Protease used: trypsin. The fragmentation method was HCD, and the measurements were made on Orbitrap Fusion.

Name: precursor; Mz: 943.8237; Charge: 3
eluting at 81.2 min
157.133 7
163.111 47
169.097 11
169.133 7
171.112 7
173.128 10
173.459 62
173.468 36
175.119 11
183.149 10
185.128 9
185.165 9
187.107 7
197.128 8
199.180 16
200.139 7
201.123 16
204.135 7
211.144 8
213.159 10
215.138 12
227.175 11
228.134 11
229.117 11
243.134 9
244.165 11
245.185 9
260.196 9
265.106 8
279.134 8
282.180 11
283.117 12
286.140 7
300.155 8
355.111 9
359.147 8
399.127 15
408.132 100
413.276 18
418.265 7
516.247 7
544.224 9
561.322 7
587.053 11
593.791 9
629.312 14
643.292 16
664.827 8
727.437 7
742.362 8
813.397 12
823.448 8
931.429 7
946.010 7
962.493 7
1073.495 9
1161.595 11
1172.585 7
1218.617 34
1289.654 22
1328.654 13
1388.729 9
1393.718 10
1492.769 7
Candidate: LIC[Carbamidomethyl]EIASNGDIAALVAGGEESLVESIAK
Match confidence: 0.90
Also possible: n/a
Chemical formula: C121H205N31O44S | Mass error: +0.5 ppm | Matched intensity: 19% | Bond coverage: 9 of 27 | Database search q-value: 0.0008 | Order not fixed by the main ion series: C3-E4, I5-D10, I11-A13, G18-E24, S25-K28
Ions assigned:
157.133 7 (none)
163.111 47 (none)
169.097 11 (none)
169.133 7 (none)
171.112 7 (none)
173.128 10 (none)
173.459 62 (none)
173.468 36 (none)
175.119 11 (none)
183.149 10 (none)
185.128 9 (none)
185.165 9 (none)
187.107 7 (none)
197.128 8 (none)
199.180 16 (a2)
200.139 7 (y2-18)
201.123 16 (y2-17)
204.135 7 (none)
211.144 8 (none)
213.159 10 (none)
215.138 12 (none)
227.175 11 (b2)
228.134 11 (none)
229.117 11 (none)
243.134 9 (none)
244.165 11 (none)
245.185 9 (none)
260.196 9 (none)
265.106 8 (none)
279.134 8 (none)
282.180 11 (none)
283.117 12 (none)
286.140 7 (none)
300.155 8 (none)
355.111 9 (none)
359.147 8 (none)
399.127 15 (none)
408.132 100 (none)
413.276 18 (none)
418.265 7 (y4)
516.247 7 (b4)
544.224 9 (none)
561.322 7 (none)
587.053 11 (none)
593.791 9 (none)
629.312 14 (none)
643.292 16 (none)
664.827 8 (none)
727.437 7 (none)
742.362 8 (none)
813.397 12 (none)
823.448 8 (none)
931.429 7 (none)
946.010 7 (none)
962.493 7 (none)
1073.495 9 (b10)
1161.595 11 (y11)
1172.585 7 (none)
1218.617 34 (y12)
1289.654 22 (y13)
1328.654 13 (b13)
1388.729 9 (y14)
1393.718 10 (none)
1492.769 7 (none)